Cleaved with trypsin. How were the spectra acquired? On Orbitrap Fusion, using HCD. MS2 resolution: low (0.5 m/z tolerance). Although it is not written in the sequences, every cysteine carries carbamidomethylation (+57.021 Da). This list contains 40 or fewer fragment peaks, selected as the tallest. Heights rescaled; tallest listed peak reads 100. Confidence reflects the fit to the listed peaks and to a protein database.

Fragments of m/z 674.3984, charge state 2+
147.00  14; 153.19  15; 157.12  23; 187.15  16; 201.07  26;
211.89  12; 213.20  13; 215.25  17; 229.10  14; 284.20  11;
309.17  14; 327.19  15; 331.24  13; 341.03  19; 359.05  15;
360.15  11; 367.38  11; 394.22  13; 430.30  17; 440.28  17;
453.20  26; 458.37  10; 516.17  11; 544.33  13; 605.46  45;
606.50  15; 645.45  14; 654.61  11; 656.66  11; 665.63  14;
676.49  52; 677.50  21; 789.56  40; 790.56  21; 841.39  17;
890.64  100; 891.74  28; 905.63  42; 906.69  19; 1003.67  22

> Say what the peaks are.
605.46 [y5] | 676.49 [y6 +A] | 789.56 [y7 +I] | 890.64 [y8 +T] | 1003.67 [y9 +L] | 157.12 [b2 +VG] | 458.37 [b5 +STL] | 327.19 [b4-18] | 440.28 [b5-18] | 430.30 [a5] | 665.63 [precursor-18^2+] | 606.50 [y5 13C] | 677.50 [y6 13C] | 790.56 [y7 13C] | 891.74 [y8 13C]

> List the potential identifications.
VGSTLTIAPYVVK, 99%